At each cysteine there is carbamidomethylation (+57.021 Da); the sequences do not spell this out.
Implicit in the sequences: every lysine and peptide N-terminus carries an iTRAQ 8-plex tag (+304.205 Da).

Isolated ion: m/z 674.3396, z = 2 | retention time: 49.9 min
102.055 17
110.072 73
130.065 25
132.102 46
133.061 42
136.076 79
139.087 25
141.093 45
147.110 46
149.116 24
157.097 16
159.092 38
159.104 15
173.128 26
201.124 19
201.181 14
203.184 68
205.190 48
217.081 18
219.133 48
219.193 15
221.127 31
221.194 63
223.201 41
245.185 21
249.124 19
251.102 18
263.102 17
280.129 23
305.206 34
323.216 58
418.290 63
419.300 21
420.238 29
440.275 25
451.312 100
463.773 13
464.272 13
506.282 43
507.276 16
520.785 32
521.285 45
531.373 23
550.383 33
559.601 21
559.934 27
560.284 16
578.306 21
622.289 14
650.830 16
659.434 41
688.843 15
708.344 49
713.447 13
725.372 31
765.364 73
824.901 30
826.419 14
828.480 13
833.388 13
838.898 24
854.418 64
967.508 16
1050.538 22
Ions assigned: immonium E = 102.055, y1 = 133.061, y2-NH3 = 263.102, y2 = 280.129, b1 = 420.238, b3 = 578.306, b4 = 725.372, a5 = 826.419, b5 = 854.418, b6 = 967.508, b7-H2O = 1050.538
Best match: DGTFELTFN (90%)
Chemical formula: C54[13C]7H90N13[15N]O20
Monoisotopic mass: 1346.6661 Da
Backbone bonds with an ion: 7 of 8
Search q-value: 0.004
Measured neutral mass: 1346.665 Da
Residues the ladder does not order: G2-T3

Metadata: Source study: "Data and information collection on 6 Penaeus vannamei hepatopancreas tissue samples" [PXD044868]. The sample analysed here came from Penaeus vannamei. Digest: trypsin. MS used: Q Exactive HF.